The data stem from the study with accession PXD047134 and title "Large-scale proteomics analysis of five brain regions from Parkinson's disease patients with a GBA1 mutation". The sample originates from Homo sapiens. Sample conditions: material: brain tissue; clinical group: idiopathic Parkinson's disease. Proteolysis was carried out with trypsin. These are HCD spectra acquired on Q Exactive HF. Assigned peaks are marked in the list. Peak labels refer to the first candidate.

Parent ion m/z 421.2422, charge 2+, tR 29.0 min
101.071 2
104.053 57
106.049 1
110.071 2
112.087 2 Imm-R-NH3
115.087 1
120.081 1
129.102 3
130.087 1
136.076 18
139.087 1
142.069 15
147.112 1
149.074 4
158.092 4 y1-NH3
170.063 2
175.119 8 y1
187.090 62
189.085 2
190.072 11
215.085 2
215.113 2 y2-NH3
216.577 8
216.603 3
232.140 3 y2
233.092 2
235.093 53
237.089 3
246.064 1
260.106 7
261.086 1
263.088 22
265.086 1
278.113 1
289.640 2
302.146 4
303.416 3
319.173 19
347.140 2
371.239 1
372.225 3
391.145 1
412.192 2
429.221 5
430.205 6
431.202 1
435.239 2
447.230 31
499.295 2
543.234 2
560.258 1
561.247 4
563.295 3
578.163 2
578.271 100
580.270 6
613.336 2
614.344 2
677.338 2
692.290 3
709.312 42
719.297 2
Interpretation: WGPRLGR (80%) / something unlisted (20%)
Measured neutral mass: 840.470 Da
Further peaks fit a co-eluting peptide: MMMQSGR/2 at m/z 420.68, with b2 263.088 | y3 319.173 | y4 447.230 | y5 578.271 | y6 709.312